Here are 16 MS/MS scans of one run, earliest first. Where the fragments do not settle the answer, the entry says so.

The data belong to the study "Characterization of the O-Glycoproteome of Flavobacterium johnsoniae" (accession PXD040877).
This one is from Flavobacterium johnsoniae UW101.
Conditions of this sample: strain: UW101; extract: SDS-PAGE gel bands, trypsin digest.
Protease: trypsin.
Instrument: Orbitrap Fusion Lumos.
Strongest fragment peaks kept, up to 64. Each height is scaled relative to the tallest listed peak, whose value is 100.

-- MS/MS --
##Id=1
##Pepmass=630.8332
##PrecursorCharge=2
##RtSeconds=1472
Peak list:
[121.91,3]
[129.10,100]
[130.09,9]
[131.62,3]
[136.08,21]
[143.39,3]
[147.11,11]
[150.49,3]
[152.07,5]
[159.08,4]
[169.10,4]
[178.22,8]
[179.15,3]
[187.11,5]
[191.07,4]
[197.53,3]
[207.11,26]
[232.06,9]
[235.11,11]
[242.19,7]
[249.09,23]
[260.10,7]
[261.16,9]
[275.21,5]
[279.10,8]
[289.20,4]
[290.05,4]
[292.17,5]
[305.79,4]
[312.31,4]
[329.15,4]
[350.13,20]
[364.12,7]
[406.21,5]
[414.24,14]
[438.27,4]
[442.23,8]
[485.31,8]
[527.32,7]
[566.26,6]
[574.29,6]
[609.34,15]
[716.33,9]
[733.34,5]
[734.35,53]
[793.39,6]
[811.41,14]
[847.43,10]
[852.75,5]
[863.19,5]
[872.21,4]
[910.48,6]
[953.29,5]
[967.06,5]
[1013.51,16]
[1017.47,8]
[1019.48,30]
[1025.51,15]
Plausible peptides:
1. IKGDIPASW[+31.9898]NK	probable, 90%
Species: Flavobacterium johnsoniae
Annotation: 147.11 [y1], 261.16 [y2], 566.26 [y4], 734.35 [y6], 847.43 [y7], 1019.48 [y9], 574.29 [y10^2+], 242.19 [b2], 414.24 [b4], 527.32 [b5], 129.10 [y1-18], 130.09 [y1-17], 716.33 [y6-18]

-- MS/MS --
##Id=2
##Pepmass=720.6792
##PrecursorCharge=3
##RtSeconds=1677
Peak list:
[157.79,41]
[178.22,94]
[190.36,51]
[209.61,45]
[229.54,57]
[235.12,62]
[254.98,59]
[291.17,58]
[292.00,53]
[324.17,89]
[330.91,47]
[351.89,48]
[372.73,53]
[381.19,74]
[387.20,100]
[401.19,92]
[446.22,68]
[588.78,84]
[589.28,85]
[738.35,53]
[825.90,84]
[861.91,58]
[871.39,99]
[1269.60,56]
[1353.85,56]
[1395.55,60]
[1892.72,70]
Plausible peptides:
1. VSHWPH[+57.0215]FVEIDQAHESGK	outside chance, 20%
2. VSHWPHFVE[+57.0215]IDQAHESGK	outside chance, 15%
Too few site-determining ions to place the modification firmly.
Annotation under the best match: 291.17 [y3], 871.39 [y8], 825.90 [y14^2+], 324.17 [b3], 401.19 [b6^2+], 588.78 [b9^2+], 738.35 [y7-18], 589.28 [b5-18], 861.91 [b14-18^2+]

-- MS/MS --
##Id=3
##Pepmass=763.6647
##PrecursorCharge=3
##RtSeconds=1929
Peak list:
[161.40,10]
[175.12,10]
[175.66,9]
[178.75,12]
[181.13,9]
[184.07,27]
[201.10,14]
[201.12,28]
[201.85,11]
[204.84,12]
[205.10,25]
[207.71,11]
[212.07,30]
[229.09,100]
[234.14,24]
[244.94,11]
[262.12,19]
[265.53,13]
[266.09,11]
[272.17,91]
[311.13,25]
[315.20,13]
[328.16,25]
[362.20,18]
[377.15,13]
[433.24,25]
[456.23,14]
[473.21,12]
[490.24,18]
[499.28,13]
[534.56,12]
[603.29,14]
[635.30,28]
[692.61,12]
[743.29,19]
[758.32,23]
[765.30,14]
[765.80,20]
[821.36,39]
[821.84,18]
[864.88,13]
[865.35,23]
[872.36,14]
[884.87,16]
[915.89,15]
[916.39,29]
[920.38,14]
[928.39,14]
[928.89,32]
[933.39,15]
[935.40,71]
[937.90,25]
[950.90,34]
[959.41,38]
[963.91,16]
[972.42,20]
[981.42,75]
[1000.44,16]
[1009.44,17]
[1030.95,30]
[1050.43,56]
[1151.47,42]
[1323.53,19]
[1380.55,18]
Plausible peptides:
1. NNVSSTTTEGYYTTLADAQSK and a calcium ion in place of two protons (+37.947 Da), position not fixed by the fragments	uncertain, 40%
Annotation: 234.14 [y2], 362.20 [y3], 433.24 [y4], 972.42 [y9], 937.90 [y17^2+], 981.42 [y18^2+], 1030.95 [y19^2+], 229.09 [b2], 328.16 [b3], 928.89 [y17-18^2+], 212.07 [b2-17], 311.13 [b3-17], 916.39 [b9-18], 201.10 [a2]

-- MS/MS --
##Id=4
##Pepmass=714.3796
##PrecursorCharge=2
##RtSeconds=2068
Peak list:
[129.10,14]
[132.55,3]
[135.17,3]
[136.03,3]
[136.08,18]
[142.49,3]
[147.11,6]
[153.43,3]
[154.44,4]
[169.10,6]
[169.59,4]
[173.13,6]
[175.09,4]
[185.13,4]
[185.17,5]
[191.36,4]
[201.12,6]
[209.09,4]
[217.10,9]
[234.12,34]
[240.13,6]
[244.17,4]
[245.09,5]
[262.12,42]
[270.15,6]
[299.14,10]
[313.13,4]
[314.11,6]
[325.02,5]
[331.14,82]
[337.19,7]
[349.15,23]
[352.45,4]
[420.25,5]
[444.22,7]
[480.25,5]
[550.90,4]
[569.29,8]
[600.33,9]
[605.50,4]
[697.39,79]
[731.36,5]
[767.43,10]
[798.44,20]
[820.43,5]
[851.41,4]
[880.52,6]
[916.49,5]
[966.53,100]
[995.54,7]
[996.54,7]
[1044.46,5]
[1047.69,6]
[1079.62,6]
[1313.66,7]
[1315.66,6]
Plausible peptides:
1. NFSLPATPPAAE[+14.0157]AK	probable, 85%
Species: Flavobacterium johnsoniae
Annotation: 147.11 [y1], 600.33 [y6], 697.39 [y7], 798.44 [y8], 966.53 [y10], 1079.62 [y11], 262.12 [b2], 349.15 [b3], 129.10 [y1-18], 201.12 [y2-17], 245.09 [b2-17], 331.14 [b3-18], 444.22 [b4-18], 234.12 [a2], 169.10 [internal-PA], 240.13 [internal-PAA], 270.15 [internal-PAT], 337.19 [internal-PPAA], 480.25 [internal-PPAAE[+14.0157]]

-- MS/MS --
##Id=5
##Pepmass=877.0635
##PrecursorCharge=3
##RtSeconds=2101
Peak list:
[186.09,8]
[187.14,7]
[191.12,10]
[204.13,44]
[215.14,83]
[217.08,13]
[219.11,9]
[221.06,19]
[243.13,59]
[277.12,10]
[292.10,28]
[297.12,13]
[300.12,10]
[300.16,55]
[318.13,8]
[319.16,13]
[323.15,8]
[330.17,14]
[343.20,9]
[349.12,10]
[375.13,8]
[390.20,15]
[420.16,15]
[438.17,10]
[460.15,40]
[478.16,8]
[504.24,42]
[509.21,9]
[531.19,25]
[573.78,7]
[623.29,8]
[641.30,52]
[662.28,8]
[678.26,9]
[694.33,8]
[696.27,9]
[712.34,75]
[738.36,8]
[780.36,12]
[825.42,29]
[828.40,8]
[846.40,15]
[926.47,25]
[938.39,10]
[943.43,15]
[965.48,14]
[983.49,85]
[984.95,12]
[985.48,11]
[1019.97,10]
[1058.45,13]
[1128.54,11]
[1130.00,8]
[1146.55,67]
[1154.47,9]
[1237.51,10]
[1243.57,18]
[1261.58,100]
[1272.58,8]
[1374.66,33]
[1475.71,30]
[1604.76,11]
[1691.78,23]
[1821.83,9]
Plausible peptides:
1. IEGAGM[+31.9898]AFESETIDYGTIAHNADGK	probable, 90%
Species: Flavobacterium johnsoniae
Annotation: 204.13 [y2], 319.16 [y3], 390.20 [y4], 504.24 [y5], 641.30 [y6], 712.34 [y7], 825.42 [y8], 926.47 [y9], 983.49 [y10], 1146.55 [y11], 573.78 [y11^2+], 1261.58 [y12], 1374.66 [y13], 1475.71 [y14], 738.36 [y14^2+], 1604.76 [y15], 1691.78 [y16], 846.40 [y16^2+], 1019.97 [y19^2+], 1130.00 [y21^2+], 243.13 [b2], 300.16 [b3], 662.28 [b7], 938.39 [b9], 1154.47 [b11], 623.29 [y6-18], 694.33 [y7-18], 965.48 [y10-18], 1128.54 [y11-18], 1243.57 [y12-18], 1237.51 [b12-18], 215.14 [a2], 186.09 [internal-NA], 191.12 [internal-AF-28], 217.08 [internal-ES], 219.11 [internal-AF], 221.06 [internal-GM[+31.9898]], 277.12 [internal-FE], 292.10 [internal-AGM[+31.9898]], 300.12 [internal-SET-18], 318.13 [internal-SET], 323.15 [internal-AHN], 330.17 [internal-TID], 343.20 [internal-GTIA], 349.12 [internal-GAGM[+31.9898]], 438.17 [internal-HNAD]

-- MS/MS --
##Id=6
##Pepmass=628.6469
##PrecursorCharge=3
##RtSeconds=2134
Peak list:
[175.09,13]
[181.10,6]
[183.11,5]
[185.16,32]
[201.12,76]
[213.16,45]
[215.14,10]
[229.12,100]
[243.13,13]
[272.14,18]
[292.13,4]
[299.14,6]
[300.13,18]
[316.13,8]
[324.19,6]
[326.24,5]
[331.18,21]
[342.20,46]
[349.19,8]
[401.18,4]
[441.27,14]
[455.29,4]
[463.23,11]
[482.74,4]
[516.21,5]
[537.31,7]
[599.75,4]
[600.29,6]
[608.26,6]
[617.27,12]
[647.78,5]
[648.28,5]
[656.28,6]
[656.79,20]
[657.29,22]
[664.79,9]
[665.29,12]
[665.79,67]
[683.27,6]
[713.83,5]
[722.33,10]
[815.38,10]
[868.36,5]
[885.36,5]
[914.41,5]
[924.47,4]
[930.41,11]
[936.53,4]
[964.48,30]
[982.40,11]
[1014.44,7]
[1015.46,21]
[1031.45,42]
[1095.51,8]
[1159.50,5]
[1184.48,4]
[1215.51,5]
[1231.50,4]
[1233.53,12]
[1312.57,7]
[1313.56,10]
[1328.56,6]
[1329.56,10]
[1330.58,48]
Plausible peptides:
1. VELVLPW[+31.9898]TDNTHNWK	uncertain, 45%
2. VEIVLPW[+31.9898]TDNTHNWK	uncertain, 45%
The I/L forms fit the peaks equally well.
Annotation under the best match: 914.41 [y7], 1015.46 [y8], 1233.53 [y9], 617.27 [y9^2+], 1330.58 [y10], 665.79 [y10^2+], 722.33 [y11^2+], 229.12 [b2], 342.20 [b3], 441.27 [b4], 1215.51 [y9-18], 608.26 [y9-18^2+], 1312.57 [y10-18], 1313.56 [y10-17], 656.79 [y10-18^2+], 657.29 [y10-17^2+], 713.83 [y11-17^2+], 324.19 [b3-18], 201.12 [a2], 185.16 [internal-LV-28], 213.16 [internal-LV], 215.14 [internal-EL-28], 243.13 [internal-EL], 316.13 [internal-PW[+31.9898]], 326.24 [internal-LVL], 455.29 [internal-ELVL]

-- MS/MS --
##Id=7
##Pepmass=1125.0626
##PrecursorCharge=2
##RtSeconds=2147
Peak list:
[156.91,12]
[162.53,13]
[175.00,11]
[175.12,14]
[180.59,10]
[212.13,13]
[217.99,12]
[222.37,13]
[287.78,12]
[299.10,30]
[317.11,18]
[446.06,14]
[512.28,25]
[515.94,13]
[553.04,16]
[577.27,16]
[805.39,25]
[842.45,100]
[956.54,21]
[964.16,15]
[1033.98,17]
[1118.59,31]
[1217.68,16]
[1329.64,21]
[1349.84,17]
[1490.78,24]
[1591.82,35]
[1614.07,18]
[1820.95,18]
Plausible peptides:
1. NNSITQTGTN[+0.9840]VYLPQNSQLR	probable, 85%
Species: Flavobacterium johnsoniae
Annotation: 175.12 [y1], 842.45 [y7], 1118.59 [y9], 1217.68 [y10], 1490.78 [y13], 1591.82 [y14], 1820.95 [y16], 299.10 [b3-17]

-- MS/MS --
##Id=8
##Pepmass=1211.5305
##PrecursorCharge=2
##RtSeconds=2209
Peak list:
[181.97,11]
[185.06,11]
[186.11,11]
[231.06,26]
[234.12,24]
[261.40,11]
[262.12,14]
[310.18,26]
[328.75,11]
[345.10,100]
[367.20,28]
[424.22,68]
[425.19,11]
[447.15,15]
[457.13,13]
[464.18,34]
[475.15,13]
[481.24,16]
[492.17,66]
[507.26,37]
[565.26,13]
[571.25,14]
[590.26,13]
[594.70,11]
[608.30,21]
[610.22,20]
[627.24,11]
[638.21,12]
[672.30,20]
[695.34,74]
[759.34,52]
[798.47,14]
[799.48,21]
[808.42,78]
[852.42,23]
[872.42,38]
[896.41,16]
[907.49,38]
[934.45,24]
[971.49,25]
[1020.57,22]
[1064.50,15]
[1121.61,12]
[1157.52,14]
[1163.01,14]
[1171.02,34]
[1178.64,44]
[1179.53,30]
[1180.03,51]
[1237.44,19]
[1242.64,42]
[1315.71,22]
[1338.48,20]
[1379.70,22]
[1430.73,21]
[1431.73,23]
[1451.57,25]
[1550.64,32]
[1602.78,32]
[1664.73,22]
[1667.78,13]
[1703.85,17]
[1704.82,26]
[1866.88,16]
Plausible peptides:
1. N[+0.9840]DNFYTGDDHGTLVLSTM[+15.9949]GGYK	probable, 85%
2. NDN[+0.9840]FYTGDDHGTLVLSTM[+15.9949]GGYK	outside chance, 10%
Too few site-determining ions to place the modification firmly.
Species: Flavobacterium johnsoniae
Annotation under the best match: 310.18 [y2], 367.20 [y3], 424.22 [y4], 571.25 [y5], 672.30 [y6], 759.34 [y7], 872.42 [y8], 971.49 [y9], 1242.64 [y12], 1379.70 [y13], 231.06 [b2], 345.10 [b3], 492.17 [b4], 1237.44 [b11], 1338.48 [b12], 1451.57 [b13], 1550.64 [b14], 507.26 [y5-64], 608.30 [y6-64], 695.34 [y7-64], 808.42 [y8-64], 907.49 [y9-64], 1020.57 [y10-64], 1121.61 [y11-64], 1178.64 [y12-64], 1315.71 [y13-64], 1430.73 [y14-64], 1602.78 [y16-64], 1866.88 [y18-64], 475.15 [b4-17], 638.21 [b5-17], 610.22 [b11-18^2+], 464.18 [a4], 1179.53 [precursor-64^2+], 234.12 [internal-NF-28], 262.12 [internal-NF], 1180.03 [precursor-64^2+ M+1], 1431.73 [y14-64 M+1]

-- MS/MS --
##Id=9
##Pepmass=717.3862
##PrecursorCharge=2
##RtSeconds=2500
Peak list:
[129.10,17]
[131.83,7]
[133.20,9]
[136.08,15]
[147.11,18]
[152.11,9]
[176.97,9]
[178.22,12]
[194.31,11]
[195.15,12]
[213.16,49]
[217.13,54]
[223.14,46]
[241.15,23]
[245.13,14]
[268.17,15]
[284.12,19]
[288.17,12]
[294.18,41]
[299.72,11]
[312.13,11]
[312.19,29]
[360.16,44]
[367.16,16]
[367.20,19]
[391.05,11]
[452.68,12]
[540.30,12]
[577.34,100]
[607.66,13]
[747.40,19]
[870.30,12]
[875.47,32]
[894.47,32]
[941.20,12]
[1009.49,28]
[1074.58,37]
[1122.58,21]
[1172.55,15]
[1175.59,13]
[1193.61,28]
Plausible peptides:
1. [+26.0157]-LTALDFSNNTALK	favoured, 80%
Annotation: 147.11 [y1], 747.40 [y7], 894.47 [y8], 1009.49 [y9], 1122.58 [y10], 1193.61 [y11], 241.15 [b2], 312.19 [b3], 540.30 [b5], 129.10 [y1-18], 1175.59 [y11-18], 223.14 [b2-18], 294.18 [b3-18], 213.16 [a2]

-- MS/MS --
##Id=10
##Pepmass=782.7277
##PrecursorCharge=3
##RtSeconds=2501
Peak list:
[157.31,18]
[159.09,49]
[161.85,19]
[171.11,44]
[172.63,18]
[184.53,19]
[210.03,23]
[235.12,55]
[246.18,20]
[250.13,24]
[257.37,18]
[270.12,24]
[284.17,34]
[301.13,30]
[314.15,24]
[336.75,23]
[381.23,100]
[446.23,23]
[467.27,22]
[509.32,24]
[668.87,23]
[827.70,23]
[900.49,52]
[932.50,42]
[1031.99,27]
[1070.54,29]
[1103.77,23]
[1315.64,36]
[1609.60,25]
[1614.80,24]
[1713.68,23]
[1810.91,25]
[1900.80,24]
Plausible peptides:
1. GIIGYNNWLDNWTE[+14.0157]FKPHK	uncertain, 40%
Annotation: 284.17 [y2], 381.23 [y3], 509.32 [y4], 900.49 [y7], 1315.64 [y10], 1614.80 [y12], 171.11 [b2], 1031.99 [b17^2+], 159.09 [imm(W)]

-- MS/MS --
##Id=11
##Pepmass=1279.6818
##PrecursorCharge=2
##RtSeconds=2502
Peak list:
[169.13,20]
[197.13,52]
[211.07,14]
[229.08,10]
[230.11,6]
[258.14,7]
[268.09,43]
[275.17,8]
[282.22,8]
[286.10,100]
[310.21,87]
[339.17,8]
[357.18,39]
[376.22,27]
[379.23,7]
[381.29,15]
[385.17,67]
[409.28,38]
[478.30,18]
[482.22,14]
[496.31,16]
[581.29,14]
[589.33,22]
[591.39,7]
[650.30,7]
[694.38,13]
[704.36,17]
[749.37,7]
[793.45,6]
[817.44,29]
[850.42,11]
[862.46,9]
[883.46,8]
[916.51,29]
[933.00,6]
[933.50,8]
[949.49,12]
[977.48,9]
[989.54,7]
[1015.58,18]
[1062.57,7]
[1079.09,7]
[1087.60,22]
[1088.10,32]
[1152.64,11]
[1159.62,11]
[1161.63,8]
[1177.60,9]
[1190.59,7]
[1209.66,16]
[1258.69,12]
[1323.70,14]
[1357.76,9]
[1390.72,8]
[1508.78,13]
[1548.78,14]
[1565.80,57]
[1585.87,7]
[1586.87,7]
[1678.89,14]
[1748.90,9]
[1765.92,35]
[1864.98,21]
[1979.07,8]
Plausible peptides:
1. [+26.0157]-DSGVPVIVSIGGQNGHVVLDNVTQK	probable, 90%
Species: Flavobacterium johnsoniae
Annotation: 275.17 [y2], 376.22 [y3], 589.33 [y5], 704.36 [y6], 817.44 [y7], 916.51 [y8], 1015.58 [y9], 1152.64 [y10], 1209.66 [y11], 1323.70 [y12], 1508.78 [y14], 1565.80 [y15], 1678.89 [y16], 1765.92 [y17], 883.46 [y17^2+], 1864.98 [y18], 933.00 [y18^2+], 989.54 [y19^2+], 1087.60 [y21^2+], 229.08 [b2], 286.10 [b3], 385.17 [b4], 482.22 [b5], 581.29 [b6], 694.38 [b7], 793.45 [b8], 258.14 [y2-17], 1548.78 [y15-17], 1748.90 [y17-17], 1079.09 [y21-17^2+], 211.07 [b2-18], 268.09 [b3-18], 357.18 [a4], 169.13 [internal-VP-28], 197.13 [internal-VP], 230.11 [internal-TQ], 310.21 [internal-PVI], 409.28 [internal-VPVI], 496.31 [internal-PVIVS], 933.50 [y18^2+ M+1], 1088.10 [y21^2+ M+1]

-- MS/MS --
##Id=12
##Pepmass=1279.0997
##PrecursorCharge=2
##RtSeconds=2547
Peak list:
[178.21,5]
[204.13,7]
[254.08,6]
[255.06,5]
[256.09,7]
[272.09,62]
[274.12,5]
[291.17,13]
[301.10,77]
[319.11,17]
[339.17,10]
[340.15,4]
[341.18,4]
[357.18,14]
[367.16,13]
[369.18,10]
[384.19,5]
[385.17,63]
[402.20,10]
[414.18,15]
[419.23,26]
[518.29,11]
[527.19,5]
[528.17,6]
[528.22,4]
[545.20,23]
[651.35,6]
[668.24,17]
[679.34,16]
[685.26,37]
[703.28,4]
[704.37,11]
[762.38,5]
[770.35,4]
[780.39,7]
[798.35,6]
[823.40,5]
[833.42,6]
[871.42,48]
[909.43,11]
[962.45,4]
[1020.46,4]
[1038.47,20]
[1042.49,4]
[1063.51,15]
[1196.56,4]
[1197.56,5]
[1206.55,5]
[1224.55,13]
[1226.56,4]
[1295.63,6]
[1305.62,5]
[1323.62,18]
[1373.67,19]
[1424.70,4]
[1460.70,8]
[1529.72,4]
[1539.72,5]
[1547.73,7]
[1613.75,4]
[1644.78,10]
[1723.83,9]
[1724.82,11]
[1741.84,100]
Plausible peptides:
1. [+42.0106]-DNIC[+57.0215]GTIPPSSPNVTEEWVGASGK	favoured, 75%
Annotation: 204.13 [y2], 291.17 [y3], 419.23 [y5], 518.29 [y6], 704.37 [y7], 833.42 [y8], 962.45 [y9], 1063.51 [y10], 1373.67 [y13], 1460.70 [y14], 1547.73 [y15], 1644.78 [y16], 1741.84 [y17], 871.42 [y17^2+], 272.09 [b2], 385.17 [b3], 545.20 [b4], 703.28 [b6], 402.20 [y5-17], 1529.72 [y15-18], 1723.83 [y17-18], 1724.82 [y17-17], 254.08 [b2-18], 255.06 [b2-17], 367.16 [b3-18], 527.19 [b4-18], 528.17 [b4-17], 685.26 [b6-18], 798.35 [b7-18], 357.18 [a3], 274.12 [internal-IC[+57.0215]], 301.10 [internal-C[+57.0215]GT-18], 319.11 [internal-C[+57.0215]GT], 369.18 [internal-PPSS]

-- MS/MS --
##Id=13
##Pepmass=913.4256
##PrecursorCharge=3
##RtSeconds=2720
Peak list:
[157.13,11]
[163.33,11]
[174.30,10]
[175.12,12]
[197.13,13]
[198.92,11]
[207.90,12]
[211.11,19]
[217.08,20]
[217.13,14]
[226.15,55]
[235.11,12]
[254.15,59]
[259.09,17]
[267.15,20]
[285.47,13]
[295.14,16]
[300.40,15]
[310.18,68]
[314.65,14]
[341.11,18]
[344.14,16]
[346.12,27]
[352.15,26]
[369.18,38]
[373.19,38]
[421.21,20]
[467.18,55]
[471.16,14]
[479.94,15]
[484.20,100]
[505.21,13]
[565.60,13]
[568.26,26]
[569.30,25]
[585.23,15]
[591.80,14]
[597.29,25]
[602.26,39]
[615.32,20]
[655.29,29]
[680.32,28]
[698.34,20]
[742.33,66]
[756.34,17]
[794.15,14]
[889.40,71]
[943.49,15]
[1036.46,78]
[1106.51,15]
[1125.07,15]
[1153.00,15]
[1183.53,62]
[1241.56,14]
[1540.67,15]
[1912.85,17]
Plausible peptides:
1. [+26.0157]-LNDDLTKPFQNDQFFFSSEEYK	probable, 90%
Species: Flavobacterium johnsoniae
Annotation: 310.18 [y2], 568.26 [y4], 655.29 [y5], 742.33 [y6], 889.40 [y7], 1036.46 [y8], 1183.53 [y9], 1540.67 [y12], 1912.85 [y15], 254.15 [b2], 369.18 [b3], 484.20 [b4], 597.29 [b5], 698.34 [b6], 421.21 [y3-18], 211.11 [y3-18^2+], 352.15 [b3-17], 467.18 [b4-17], 680.32 [b6-18], 226.15 [a2], 569.30 [a5], 217.08 [internal-SE], 235.11 [internal-FS], 259.09 [internal-EE], 267.15 [internal-FF-28], 295.14 [internal-FF], 344.14 [internal-DDL], 346.12 [internal-SEE], 373.19 [internal-PFQ], 505.21 [internal-FQND], 602.26 [internal-PFQND]

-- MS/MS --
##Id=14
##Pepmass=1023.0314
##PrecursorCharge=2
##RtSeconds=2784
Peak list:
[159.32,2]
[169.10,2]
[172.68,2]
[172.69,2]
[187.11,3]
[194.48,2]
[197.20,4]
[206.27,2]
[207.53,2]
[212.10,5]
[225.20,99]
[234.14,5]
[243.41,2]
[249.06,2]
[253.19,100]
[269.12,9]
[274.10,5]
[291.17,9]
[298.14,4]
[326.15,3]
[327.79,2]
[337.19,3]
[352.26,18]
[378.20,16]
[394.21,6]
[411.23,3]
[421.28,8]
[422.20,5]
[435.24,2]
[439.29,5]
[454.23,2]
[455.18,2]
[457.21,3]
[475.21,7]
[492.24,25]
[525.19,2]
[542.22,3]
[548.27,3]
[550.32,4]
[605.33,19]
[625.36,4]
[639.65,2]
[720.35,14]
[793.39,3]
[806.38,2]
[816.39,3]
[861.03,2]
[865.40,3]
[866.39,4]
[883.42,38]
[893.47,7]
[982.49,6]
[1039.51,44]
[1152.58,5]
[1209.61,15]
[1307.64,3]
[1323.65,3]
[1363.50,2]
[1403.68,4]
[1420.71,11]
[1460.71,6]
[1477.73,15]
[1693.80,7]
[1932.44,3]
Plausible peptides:
1. [+26.0157]-LLVSEGPNGLGVYDINSGSK	probable, 90%
Species: Flavobacterium johnsoniae
Annotation: 234.14 [y2], 291.17 [y3], 378.20 [y4], 492.24 [y5], 605.33 [y6], 720.35 [y7], 883.42 [y8], 982.49 [y9], 1039.51 [y10], 1152.58 [y11], 1209.61 [y12], 1323.65 [y13], 1420.71 [y14], 1477.73 [y15], 1693.80 [y17], 253.19 [b2], 352.26 [b3], 439.29 [b4], 625.36 [b6], 893.47 [b9], 475.21 [y5-17], 865.40 [y8-18], 866.39 [y8-17], 1403.68 [y14-17], 1460.71 [y15-17], 421.28 [b4-18], 550.32 [b5-18], 225.20 [a2], 169.10 [internal-VS-18], 187.11 [internal-VS], 212.10 [internal-PN], 269.12 [internal-GPN], 274.10 [internal-SEG], 326.15 [internal-GPNG]

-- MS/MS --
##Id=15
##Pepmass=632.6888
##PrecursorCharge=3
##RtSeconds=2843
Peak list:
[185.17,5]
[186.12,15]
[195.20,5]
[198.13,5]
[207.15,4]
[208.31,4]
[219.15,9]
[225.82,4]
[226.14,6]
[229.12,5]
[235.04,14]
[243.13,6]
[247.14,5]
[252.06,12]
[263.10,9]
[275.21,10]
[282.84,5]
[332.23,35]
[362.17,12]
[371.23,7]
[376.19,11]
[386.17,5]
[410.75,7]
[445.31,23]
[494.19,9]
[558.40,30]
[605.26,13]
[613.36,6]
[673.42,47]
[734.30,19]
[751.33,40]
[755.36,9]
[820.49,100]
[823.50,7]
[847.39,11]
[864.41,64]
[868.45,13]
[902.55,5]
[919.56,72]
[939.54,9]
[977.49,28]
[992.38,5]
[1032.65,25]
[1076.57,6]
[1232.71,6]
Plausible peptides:
1. NDLEKEIIVFDILGKK + a sodium ion in place of a proton (+21.982 Da) (site open)	probable, 90%
Species: Flavobacterium johnsoniae
Annotation: 275.21 [y2], 332.23 [y3], 445.31 [y4], 558.40 [y5], 673.42 [y6], 820.49 [y7], 410.75 [y7^2+], 919.56 [y8], 1032.65 [y9], 252.06 [b2], 494.19 [b4], 751.33 [b6], 864.41 [b7], 977.49 [b8], 1076.57 [b9], 902.55 [y8-17], 235.04 [b2-17], 605.26 [b5-17], 734.30 [b6-17], 847.39 [b7-17], 186.12 [internal-GK], 219.15 [internal-VF-28], 229.12 [internal-DI], 243.13 [internal-LE], 247.14 [internal-VF], 263.10 [internal-FD], 362.17 [internal-VFD], 371.23 [internal-LEK], 376.19 [internal-FDI]

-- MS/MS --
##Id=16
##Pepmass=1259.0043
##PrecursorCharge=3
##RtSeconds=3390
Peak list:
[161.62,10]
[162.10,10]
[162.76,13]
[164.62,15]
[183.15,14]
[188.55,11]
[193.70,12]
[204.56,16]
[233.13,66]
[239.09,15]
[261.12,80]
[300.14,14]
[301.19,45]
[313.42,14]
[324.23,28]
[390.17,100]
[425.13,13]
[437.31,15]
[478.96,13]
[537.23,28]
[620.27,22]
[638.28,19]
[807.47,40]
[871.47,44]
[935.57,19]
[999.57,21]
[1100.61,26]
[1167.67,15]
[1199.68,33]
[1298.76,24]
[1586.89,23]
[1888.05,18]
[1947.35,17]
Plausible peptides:
1. [+26.0157]-SFEFTNTGDAPLLIVGAESTLSSIVVTKPAAAIM[+15.9949]PGK	outside chance, 35%
Annotation: 301.19 [y3], 871.47 [y9], 999.57 [y10], 1100.61 [y11], 1199.68 [y12], 1298.76 [y13], 261.12 [b2], 390.17 [b3], 537.23 [b4], 638.28 [b5], 807.47 [y9-64], 935.57 [y10-64], 620.27 [b5-18], 233.13 [a2], 324.23 [internal-PLL], 437.31 [internal-PLLI]